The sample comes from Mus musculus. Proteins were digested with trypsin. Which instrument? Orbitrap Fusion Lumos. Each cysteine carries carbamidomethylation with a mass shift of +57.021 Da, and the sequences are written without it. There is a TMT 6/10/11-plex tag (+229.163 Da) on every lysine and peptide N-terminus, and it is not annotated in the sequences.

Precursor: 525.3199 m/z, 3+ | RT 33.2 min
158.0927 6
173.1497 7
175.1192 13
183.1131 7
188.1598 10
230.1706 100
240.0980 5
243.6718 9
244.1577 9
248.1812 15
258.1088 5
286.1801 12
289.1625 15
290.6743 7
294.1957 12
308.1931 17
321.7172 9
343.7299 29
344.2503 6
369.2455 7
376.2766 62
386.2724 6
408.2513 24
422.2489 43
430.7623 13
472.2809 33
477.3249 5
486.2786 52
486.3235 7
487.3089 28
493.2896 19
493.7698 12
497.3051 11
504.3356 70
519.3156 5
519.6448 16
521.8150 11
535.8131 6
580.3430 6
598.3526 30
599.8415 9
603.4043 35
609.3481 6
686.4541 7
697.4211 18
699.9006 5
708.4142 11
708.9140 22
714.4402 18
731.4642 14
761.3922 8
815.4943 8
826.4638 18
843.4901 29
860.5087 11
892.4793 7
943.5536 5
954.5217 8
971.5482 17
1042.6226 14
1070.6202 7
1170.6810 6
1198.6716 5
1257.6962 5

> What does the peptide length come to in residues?
9 residues long.

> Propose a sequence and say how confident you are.
RQTVEQVQK 0.99

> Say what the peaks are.
- 230.1706: intact tag
- 240.0980: int(EQ-18)
- 244.1577: y2-17^2
- 258.1088: int(EQ)
- 308.1931: b3^2
- 376.2766: y1
- 386.2724: b1
- 422.2489: b5^2
- 486.2786: b6^2
- 486.3235: y2-18
- 487.3089: y2-17
- 497.3051: b2-17
- 504.3356: y2
- 519.3156: prec-18^3
- 519.6448: prec-17^3
- 521.8150: y7-18^2
- 535.8131: b7^2
- 598.3526: b3-17
- 599.8415: b8^2
- 603.4043: y3
- 697.4211: b4-17
- 731.4642: y4
- 815.4943: a5
- 826.4638: b5-17
- 843.4901: b5
- 860.5087: y5
- 943.5536: a6
- 954.5217: b6-17
- 971.5482: b6
- 1042.6226: a7
- 1070.6202: b7
- 1170.6810: y8-18
- 1198.6716: b8

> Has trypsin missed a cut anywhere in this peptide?
After R1; 1 in total.

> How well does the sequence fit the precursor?
Against the calculated m/z of 525.3191, the error is +1.6 ppm.

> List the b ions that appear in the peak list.
b1, b3, b5, b6, b7 and b8.

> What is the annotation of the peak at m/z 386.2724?
m/z 386.2724 is b1: the first residue (R), charge 1+.